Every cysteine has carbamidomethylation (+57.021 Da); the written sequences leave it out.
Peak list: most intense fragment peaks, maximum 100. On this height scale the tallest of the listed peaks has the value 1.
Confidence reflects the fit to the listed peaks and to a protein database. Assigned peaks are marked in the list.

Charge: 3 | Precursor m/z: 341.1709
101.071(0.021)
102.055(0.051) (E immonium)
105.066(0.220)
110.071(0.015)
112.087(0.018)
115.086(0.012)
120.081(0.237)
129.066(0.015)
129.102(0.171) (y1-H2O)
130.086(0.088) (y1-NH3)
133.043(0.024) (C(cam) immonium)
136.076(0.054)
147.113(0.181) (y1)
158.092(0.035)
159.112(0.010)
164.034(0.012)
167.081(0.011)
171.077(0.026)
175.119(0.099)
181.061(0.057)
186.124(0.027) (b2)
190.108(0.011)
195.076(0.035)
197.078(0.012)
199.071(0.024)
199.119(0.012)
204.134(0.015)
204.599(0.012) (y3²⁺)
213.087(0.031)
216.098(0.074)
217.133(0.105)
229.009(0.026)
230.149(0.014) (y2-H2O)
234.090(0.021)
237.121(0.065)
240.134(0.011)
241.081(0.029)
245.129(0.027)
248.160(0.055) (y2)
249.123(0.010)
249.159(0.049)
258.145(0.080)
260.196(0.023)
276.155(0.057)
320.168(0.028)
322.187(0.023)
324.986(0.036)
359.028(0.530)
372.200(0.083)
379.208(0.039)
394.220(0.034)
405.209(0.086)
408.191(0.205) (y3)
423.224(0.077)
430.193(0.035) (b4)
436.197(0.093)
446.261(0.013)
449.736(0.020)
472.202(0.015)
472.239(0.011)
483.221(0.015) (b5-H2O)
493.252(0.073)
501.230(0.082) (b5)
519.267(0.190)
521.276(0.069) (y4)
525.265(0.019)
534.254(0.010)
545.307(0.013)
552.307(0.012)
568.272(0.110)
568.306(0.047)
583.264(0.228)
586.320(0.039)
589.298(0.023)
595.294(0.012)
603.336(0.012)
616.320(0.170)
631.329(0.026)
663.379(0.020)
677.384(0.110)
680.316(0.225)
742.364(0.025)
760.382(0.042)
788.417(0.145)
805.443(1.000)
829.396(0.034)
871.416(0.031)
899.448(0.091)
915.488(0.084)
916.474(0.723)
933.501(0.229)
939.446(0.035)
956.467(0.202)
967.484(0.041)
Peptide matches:
* GKEDALCTK (high)
Modifications: only the fixed ones
Monoisotopic mass: 1020.4910 Da
Bond coverage: 6 of 8

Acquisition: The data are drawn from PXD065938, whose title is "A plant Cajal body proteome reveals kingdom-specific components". Sampled organism(s): Nicotiana benthamiana. The sample: material: leaf nuclear fractions and isolated Cajal bodies; extract: fluorescence-activated sorted nuclei and particles, crosslink reversed; method: label-free, Orbitrap Exploris 480, top20 HCD; pooled peak list. Protease: trypsin. Fragments with a clear isotope pattern were recalculated as singly charged ions.